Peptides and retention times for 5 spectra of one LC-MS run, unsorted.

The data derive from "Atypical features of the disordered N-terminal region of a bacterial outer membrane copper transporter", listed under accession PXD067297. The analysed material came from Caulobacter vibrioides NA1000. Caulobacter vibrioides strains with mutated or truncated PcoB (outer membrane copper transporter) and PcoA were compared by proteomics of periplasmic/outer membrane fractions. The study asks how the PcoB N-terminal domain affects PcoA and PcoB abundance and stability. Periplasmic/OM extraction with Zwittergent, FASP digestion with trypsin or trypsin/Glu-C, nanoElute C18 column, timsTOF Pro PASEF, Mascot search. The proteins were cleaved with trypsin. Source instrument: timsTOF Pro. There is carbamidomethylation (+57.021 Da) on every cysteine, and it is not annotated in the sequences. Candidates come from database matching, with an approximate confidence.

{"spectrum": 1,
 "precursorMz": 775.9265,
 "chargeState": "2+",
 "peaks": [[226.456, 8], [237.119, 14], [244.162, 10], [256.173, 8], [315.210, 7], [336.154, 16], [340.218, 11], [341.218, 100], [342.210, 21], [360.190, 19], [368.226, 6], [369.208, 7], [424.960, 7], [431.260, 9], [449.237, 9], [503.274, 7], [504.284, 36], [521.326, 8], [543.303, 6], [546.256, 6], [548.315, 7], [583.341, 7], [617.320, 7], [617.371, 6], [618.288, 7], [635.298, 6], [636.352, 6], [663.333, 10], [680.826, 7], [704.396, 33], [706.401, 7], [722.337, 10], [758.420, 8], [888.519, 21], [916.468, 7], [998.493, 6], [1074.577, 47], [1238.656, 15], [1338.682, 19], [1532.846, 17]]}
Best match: VLTYADLASLYPPK 0.99
What each peak is:
244.162  y2
336.154  internal TYA
341.218  y3
449.237  internal LTYA
504.284  y4
548.315  b5
617.371  y5
663.333  b6
704.396  y6
758.420  b7-H2O
888.519  y8
916.468  b9-H2O
1074.577  y10
1338.682  y12
tR = 47.2 min

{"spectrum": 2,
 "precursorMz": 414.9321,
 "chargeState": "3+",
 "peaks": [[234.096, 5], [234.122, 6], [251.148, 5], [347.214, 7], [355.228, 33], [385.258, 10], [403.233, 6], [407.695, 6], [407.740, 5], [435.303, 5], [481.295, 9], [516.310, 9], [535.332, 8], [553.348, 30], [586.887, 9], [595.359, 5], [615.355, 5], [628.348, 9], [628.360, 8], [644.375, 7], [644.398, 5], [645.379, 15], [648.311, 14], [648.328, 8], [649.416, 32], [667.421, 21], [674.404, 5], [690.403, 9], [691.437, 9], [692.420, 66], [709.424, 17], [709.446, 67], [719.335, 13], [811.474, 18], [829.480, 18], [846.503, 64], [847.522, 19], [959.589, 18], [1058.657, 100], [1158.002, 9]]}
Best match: ALVIHPARPLR 0.99
What each peak is:
251.148  internal IH
355.228  y6^2+
385.258  y3
535.332  internal PARPL
692.420  y6-NH3
709.446  y6
829.480  y7-NH3
846.503  y7
959.589  y8
1058.657  y9
tR = 21.9 min

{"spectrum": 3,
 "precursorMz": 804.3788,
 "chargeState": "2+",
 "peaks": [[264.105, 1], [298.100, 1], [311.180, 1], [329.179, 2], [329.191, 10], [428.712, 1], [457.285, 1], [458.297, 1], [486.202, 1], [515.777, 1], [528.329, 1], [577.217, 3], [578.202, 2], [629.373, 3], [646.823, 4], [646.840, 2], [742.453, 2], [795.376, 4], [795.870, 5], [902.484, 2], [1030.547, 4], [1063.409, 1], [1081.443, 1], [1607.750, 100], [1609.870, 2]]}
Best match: EGEFDQCLTAKPGR 0.99
What each peak is:
298.100  b3-H2O
311.180  y3-H2O
329.191  y3
457.285  y4
515.777  y9^2+
528.329  y5
578.202  b5
629.373  y6
646.823  y11^2+
742.453  y7
795.376  parent-H2O^2+
795.870  parent-NH3^2+
902.484  y8
1030.547  y9
1063.409  b9-NH3
1607.750  parent
tR = 22.7 min

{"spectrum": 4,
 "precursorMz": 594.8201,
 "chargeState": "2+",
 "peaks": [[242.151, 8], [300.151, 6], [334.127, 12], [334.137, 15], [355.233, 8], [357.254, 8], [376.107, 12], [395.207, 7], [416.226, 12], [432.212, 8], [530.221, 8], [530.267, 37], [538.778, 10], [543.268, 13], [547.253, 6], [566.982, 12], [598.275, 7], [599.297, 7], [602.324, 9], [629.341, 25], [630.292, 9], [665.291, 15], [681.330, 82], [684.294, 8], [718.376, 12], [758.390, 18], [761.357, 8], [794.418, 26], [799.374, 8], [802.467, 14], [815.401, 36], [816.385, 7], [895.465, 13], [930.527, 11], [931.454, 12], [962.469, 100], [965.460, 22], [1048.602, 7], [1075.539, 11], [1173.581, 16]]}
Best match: LLFGEVNPSGR 0.99
What each peak is:
416.226  y4
530.267  y5
629.341  y6
758.390  y7
815.401  y8
962.469  y9
1075.539  y10
Likely interfering peptide: AVAIDMESATISAQGYR (3+), giving b3 242.151, b4 355.233, y3 395.207, y6 681.330, y7 794.418, y8 895.465
tR = 36.2 min

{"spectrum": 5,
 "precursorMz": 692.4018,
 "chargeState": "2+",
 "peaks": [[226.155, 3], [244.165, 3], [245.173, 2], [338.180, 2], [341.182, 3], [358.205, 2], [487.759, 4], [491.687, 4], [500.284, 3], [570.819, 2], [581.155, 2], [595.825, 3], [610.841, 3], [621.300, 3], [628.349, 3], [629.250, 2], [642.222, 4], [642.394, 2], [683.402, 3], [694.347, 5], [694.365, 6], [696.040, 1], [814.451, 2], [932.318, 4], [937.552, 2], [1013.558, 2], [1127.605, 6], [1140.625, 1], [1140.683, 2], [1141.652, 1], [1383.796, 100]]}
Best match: KKGGSIALEAANPK 0.99
What each peak is:
226.155  y2-H2O
244.165  y2
341.182  y3-NH3
358.205  y3
500.284  y5
570.819  b12^2+
610.841  b13-NH3^2+
628.349  y13^2+
642.394  b7
683.402  parent-H2O^2+
937.552  b10-H2O
1013.558  y10
1127.605  y12
1140.625  b12
1383.796  parent
tR = 14.8 min